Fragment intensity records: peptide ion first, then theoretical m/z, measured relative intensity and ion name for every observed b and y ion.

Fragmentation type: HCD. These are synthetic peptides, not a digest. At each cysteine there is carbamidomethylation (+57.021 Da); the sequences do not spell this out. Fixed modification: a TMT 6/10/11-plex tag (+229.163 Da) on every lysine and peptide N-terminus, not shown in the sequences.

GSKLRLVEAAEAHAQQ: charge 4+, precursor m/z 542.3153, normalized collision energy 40
147.076	140	y1
275.135	30	y2
334.227	30	b5³⁺
366.244	70	b3²⁺
422.786	20	b4²⁺
447.959	80	b8³⁺
471.638	90	b9³⁺
483.231	10	y4
495.317	260	b10³⁺
538.331	999	b11³⁺
557.379	10	b6²⁺
562.010	779	b12³⁺
606.913	20	b7²⁺
607.696	20	b13³⁺
671.435	100	b8²⁺
706.953	130	b9²⁺
742.472	220	b10²⁺
806.993	959	b11²⁺
842.512	280	b12²⁺

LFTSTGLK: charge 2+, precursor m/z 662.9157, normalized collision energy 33
343.254	999	b1
376.276	579	y1
489.360	110	y2
490.323	490	b2
546.381	340	y3
591.370	300	b3
647.429	310	y4
678.402	160	b4
734.461	380	y5
779.450	110	b5
835.509	440	y6
949.556	160	b7
982.577	659	y7

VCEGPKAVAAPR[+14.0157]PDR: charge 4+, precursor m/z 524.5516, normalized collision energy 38
175.119	999	y1
290.146	20	y2
327.688	130	y5²⁺
329.239	240	b1
363.206	50	y6²⁺
387.199	340	y3
398.725	50	y7²⁺
448.259	60	y8²⁺
474.291	200	y11³⁺
483.778	100	y9²⁺
489.269	200	b2
493.298	999	y12³⁺
536.312	130	y13³⁺
565.326	569	b6²⁺
570.336	130	b12³⁺
589.656	729	y14³⁺
600.844	559	b7²⁺
618.312	310	b3
641.029	599	b14³⁺
650.378	300	b8²⁺
675.333	240	b4
685.897	420	b9²⁺
721.416	210	b10²⁺
725.405	30	y6
739.444	20	y12²⁺
796.442	40	y7
883.980	90	y14²⁺

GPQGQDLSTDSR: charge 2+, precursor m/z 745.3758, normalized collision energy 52
175.119	340	y1
262.151	999	y2
287.192	260	b1
377.178	30	y3
384.244	30	b2
478.226	10	y4
512.303	120	b3
565.258	20	y5
569.324	60	b4
678.342	50	y6
697.383	30	b5
812.410	90	b6

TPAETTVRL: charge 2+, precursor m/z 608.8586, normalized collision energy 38
132.102	20	y1
288.203	60	y2
331.218	999	b1
387.271	50	y3
443.753	30	y8²⁺
488.319	30	y4
499.308	120	b3
543.311	330	b8²⁺
589.367	270	y5
628.350	290	b4
718.409	40	y6
729.398	150	b5
789.446	70	y7
830.446	230	b6
886.499	919	y8
929.514	70	b7

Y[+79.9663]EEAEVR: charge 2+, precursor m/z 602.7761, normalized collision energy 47
175.119	999	y1
274.187	999	y2
403.230	50	y3
473.200	260	b1
474.267	190	y4
602.242	260	b2
603.310	80	y5
731.285	569	b3
802.322	300	b4
931.365	140	b5

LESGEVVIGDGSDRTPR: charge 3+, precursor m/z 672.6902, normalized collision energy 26
175.119	60	y1
265.164	490	y4²⁺
272.172	30	y2
343.254	30	b1
373.219	10	y3
394.704	999	y7²⁺
452.218	20	y8²⁺
480.728	20	y9²⁺
537.270	20	y10²⁺
559.329	10	b3
586.805	10	y11²⁺
636.339	100	y12²⁺
745.393	90	b5
772.887	50	y15²⁺
822.426	40	b14²⁺
837.408	80	y16²⁺
844.461	160	b6
872.949	40	b15²⁺
921.476	30	b16²⁺
943.530	60	b7
960.449	20	y9
1228.662	280	b10
1487.743	110	b13

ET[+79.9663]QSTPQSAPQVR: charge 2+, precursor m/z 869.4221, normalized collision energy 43
175.119	999	y1
274.187	150	y2
359.213	999	b1
402.246	70	y3
499.299	799	y4
785.426	70	y7
882.479	979	y8
983.527	250	y9
1070.559	529	y10
1198.617	340	y11